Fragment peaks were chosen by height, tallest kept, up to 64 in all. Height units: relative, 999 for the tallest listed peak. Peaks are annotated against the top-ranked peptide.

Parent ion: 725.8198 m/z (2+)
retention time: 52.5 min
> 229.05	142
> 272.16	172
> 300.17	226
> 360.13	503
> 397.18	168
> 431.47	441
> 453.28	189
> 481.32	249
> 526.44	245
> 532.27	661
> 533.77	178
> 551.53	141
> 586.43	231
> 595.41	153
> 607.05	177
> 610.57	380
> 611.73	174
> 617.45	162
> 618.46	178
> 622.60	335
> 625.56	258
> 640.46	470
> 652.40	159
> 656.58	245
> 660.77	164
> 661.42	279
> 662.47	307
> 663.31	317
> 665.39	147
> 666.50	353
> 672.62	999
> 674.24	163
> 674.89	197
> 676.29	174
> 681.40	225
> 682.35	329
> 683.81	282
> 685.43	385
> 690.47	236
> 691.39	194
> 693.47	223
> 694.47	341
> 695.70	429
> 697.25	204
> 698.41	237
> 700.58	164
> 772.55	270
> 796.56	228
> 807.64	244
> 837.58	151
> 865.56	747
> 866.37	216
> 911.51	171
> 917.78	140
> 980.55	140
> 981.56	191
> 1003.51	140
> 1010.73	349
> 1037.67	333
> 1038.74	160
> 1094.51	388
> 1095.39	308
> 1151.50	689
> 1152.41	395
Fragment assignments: 865.56 y(9)+, 1151.50 y(13)+, 532.27 y(6)+, 360.13 y(4)+, 640.46 y(15)++, 431.47 y(5)+, 1152.41 y(13)+ isotope, 1094.51 y(12)+, 1037.67 y(11)+, 1095.39 y(12)+ isotope, 661.42 y(7)+, 586.43 b(9)+, 300.17 b(5)+, 866.37 y(9)+ isotope, 453.28 b(8)-H2O+, 272.16 a(5)+, 1038.74 y(11)+ isotope, 229.05 b(4)+, 980.55 y(10)+
Interpretation: GGGGAGGGDFGETAGGAR
Match confidence: almost certain, 99%
Other possibilities: none close
Modifications: none
Molecular formula: C57H87N21O24
Calculated monoisotopic mass: 1449.6233 Da
Error: +1.2 ppm
Matched intensity: 37%
Cleavages seen: 11 of 17
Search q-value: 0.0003
Stretches of unproven order: F10-G11, G15-R18

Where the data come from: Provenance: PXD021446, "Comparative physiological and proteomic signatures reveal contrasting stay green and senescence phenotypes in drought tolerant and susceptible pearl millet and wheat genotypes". Organisms in this study: Triticum aestivum and [Pennisetum] glaucum subsp. monodii. SDS/phenol protein extraction, SDS-PAGE pre-fractionation, in-gel trypsin digestion; 1 µg peptides on EASY-Spray C18 50 cm column, 90 min gradient, nESI-MS/MS on LTQ Orbitrap Elite, top-20 CID data-dependent acquisition; NSAF label-free quantification. Sample details: extract: total protein, SDS-PAGE pre-fractionated, in-gel tryptic digest. The proteins underwent trypsin digestion. MS instrument: LTQ Orbitrap Elite | fragmentation: CID. Fragment tolerance: 0.5 m/z.